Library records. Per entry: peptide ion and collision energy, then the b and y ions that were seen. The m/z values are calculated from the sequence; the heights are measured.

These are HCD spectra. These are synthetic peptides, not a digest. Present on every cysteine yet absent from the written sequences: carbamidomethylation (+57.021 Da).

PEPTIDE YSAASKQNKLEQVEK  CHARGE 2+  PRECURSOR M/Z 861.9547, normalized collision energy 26
> 276.155 / 25.0 y(2)
> 503.282 / 25.0 y(4)
> 701.388 / 25.0 y(12)^2+
> 724.381 / 50.0 b(13)^2+
> 736.907 / 50.0 y(13)^2+
> 788.902 / 100.0 b(14)^2+
> 987.547 / 25.0 y(8)
> 1115.605 / 25.0 y(9)
> 1220.627 / 25.0 b(11)
> 1330.733 / 25.0 y(11)

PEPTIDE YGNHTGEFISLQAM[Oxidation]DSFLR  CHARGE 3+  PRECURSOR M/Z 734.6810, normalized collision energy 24
> 175.119 / 16.0 y(1)
> 288.203 / 10.0 y(2)
> 392.687 / 5.0 y(6)^2+
> 428.205 / 12.0 y(7)^2+
> 435.271 / 9.0 y(3)
> 453.691 / 10.0 b(8)^2+
> 492.234 / 21.0 y(8)^2+
> 510.233 / 9.0 b(9)^2+
> 522.303 / 17.0 y(4)
> 548.776 / 19.0 y(9)^2+
> 553.749 / 36.0 b(10)^2+
> 573.242 / 4.0 b(5)
> 592.292 / 9.0 y(10)^2+
> 610.291 / 8.0 b(11)^2+
> 637.330 / 29.0 y(5)
> 648.834 / 3.0 y(11)^2+
> 674.320 / 20.0 b(12)^2+
> 709.839 / 14.0 b(13)^2+
> 759.306 / 14.0 b(7)
> 784.366 / 51.0 y(6)
> 840.870 / 3.0 b(15)^2+
> 855.403 / 100.0 y(7)
> 884.386 / 4.0 b(16)^2+
> 906.374 / 42.0 b(8)
> 983.461 / 77.0 y(8)
> 991.475 / 6.0 y(17)^2+
> 1019.458 / 43.0 b(9)
> 1096.546 / 16.0 y(9)
> 1106.490 / 35.0 b(10)
> 1183.578 / 29.0 y(10)
> 1219.574 / 16.0 b(11)
> 1347.633 / 5.0 b(12)

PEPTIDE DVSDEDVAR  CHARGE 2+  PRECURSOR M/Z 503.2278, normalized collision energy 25
> 175.119 / 2.0 y(1)
> 215.103 / 30.0 b(2)
> 246.156 / 2.0 y(2)
> 302.135 / 4.0 b(3)
> 345.224 / 3.0 y(3)
> 396.180 / 5.0 y(7)^2+
> 445.714 / 1.0 y(8)^2+
> 460.251 / 5.0 y(4)
> 589.294 / 10.0 y(5)
> 704.321 / 13.0 y(6)
> 791.353 / 100.0 y(7)

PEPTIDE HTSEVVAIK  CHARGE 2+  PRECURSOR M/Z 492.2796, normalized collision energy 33
> 147.113 / 100.0 y(1)
> 239.114 / 65.0 b(2)
> 260.197 / 42.0 y(2)
> 277.632 / 2.0 b(5)^2+
> 326.146 / 3.0 b(3)
> 327.166 / 10.0 b(6)^2+
> 331.234 / 37.0 y(3)
> 362.685 / 5.0 b(7)^2+
> 430.302 / 17.0 y(4)
> 455.188 / 27.0 b(4)
> 529.371 / 7.0 y(5)
> 554.257 / 81.0 b(5)
> 653.325 / 66.0 b(6)
> 658.413 / 3.0 y(6)
> 724.362 / 73.0 b(7)
> 745.445 / 36.0 y(7)
> 837.446 / 6.0 b(8)
> 846.493 / 40.0 y(8)

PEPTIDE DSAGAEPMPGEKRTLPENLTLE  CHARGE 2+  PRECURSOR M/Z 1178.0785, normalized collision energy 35
> 148.060 / 11.0 y(1)
> 203.066 / 18.0 b(2)
> 261.145 / 24.0 y(2)
> 274.103 / 17.0 b(3)
> 331.125 / 88.0 b(4)
> 362.192 / 9.0 y(3)
> 402.162 / 100.0 b(5)
> 475.276 / 2.0 y(4)
> 531.205 / 64.0 b(6)
> 589.319 / 2.0 y(5)
> 628.257 / 16.0 b(7)
> 759.298 / 18.0 b(8)
> 770.875 / 4.0 b(15)^2+
> 798.933 / 33.0 y(14)^2+
> 815.415 / 22.0 y(7)
> 864.453 / 3.0 y(15)^2+
> 883.923 / 7.0 b(17)^2+
> 912.980 / 40.0 y(16)^2+
> 928.499 / 2.0 y(8)
> 940.944 / 12.0 b(18)^2+
> 977.501 / 4.0 y(17)^2+
> 997.486 / 8.0 b(19)^2+
> 1013.020 / 2.0 y(18)^2+
> 1041.530 / 6.0 y(19)^2+
> 1048.010 / 11.0 b(20)^2+
> 1077.049 / 3.0 y(20)^2+
> 1104.552 / 6.0 b(21)^2+
> 1120.565 / 7.0 y(21)^2+
> 1185.647 / 7.0 y(10)
> 1313.742 / 12.0 y(11)
> 1326.611 / 2.0 b(13)
> 1596.859 / 3.0 y(14)

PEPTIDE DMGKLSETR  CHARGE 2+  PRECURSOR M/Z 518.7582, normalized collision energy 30
> 175.119 / 7.0 y(1)
> 247.075 / 13.0 b(2)
> 276.167 / 38.0 y(2)
> 304.096 / 4.0 b(3)
> 367.214 / 13.0 y(6)^2+
> 395.725 / 45.0 y(7)^2+
> 405.209 / 6.0 y(3)
> 432.191 / 6.0 b(4)
> 461.245 / 47.0 y(8)^2+
> 492.241 / 55.0 y(4)
> 545.275 / 13.0 b(5)
> 605.325 / 100.0 y(5)
> 632.307 / 2.0 b(6)
> 733.420 / 11.0 y(6)
> 761.350 / 6.0 b(7)
> 790.442 / 56.0 y(7)

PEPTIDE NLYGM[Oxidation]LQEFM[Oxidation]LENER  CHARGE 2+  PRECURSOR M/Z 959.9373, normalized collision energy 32
> 175.119 / 28.0 y(1)
> 228.134 / 100.0 b(2)
> 304.162 / 15.0 y(2)
> 391.198 / 63.0 b(3)
> 418.204 / 54.0 y(3)
> 448.219 / 22.0 b(4)
> 547.247 / 48.0 y(4)
> 595.254 / 16.0 b(5)
> 660.331 / 51.0 y(5)
> 662.814 / 5.0 y(10)^2+
> 708.339 / 8.0 b(6)
> 736.331 / 2.0 y(11)^2+
> 764.842 / 2.0 y(12)^2+
> 807.367 / 37.0 y(6)
> 836.397 / 4.0 b(7)
> 846.374 / 4.0 y(13)^2+
> 954.435 / 62.0 y(7)
> 965.440 / 5.0 b(8)
> 1083.478 / 74.0 y(8)
> 1112.508 / 4.0 b(9)
> 1211.536 / 68.0 y(9)
> 1324.620 / 45.0 y(10)
> 1471.656 / 7.0 y(11)
> 1528.677 / 27.0 y(12)
> 1691.740 / 8.0 y(13)

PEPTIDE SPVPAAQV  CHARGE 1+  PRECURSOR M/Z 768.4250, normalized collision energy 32
> 185.092 / 8.0 b(2)
> 246.145 / 12.0 y(2)
> 284.160 / 11.0 b(3)
> 317.182 / 9.0 y(3)
> 381.213 / 5.0 b(4)
> 452.250 / 8.0 b(5)
> 485.272 / 100.0 y(5)
> 523.287 / 9.0 b(6)
> 584.340 / 4.0 y(6)
> 651.346 / 6.0 b(7)

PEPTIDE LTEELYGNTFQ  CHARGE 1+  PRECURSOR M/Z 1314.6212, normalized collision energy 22
> 147.076 / 2.0 y(1)
> 294.145 / 7.0 y(2)
> 395.193 / 3.0 y(3)
> 473.224 / 11.0 b(4)
> 509.235 / 7.0 y(4)
> 566.257 / 39.0 y(5)
> 586.308 / 20.0 b(5)
> 729.320 / 82.0 y(6)
> 749.372 / 57.0 b(6)
> 806.393 / 24.0 b(7)
> 842.404 / 32.0 y(7)
> 920.436 / 49.0 b(8)
> 971.447 / 16.0 y(8)
> 1021.484 / 100.0 b(9)
> 1100.490 / 14.0 y(9)
> 1168.552 / 64.0 b(10)
> 1201.537 / 2.0 y(10)

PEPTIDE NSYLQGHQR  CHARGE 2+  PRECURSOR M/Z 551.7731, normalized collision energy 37
> 175.119 / 37.0 y(1)
> 202.082 / 30.0 b(2)
> 303.178 / 23.0 y(2)
> 313.162 / 3.0 y(5)^2+
> 365.146 / 46.0 b(3)
> 369.704 / 9.0 y(6)^2+
> 440.236 / 11.0 y(3)
> 451.236 / 3.0 y(7)^2+
> 494.752 / 9.0 y(8)^2+
> 497.258 / 77.0 y(4)
> 625.316 / 100.0 y(5)
> 738.401 / 89.0 y(6)
> 901.464 / 37.0 y(7)
> 988.496 / 4.0 y(8)

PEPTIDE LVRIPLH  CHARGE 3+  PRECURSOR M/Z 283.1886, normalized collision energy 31
> 156.077 / 100.0 y(1)
> 185.134 / 3.0 b(3)^2+
> 240.152 / 2.0 y(4)^2+
> 269.161 / 8.0 y(2)
> 318.203 / 4.0 y(5)^2+
> 366.214 / 7.0 y(3)
> 367.737 / 12.0 y(6)^2+
> 369.261 / 22.0 b(3)
> 479.298 / 1.0 y(4)
> 579.398 / 21.0 b(5)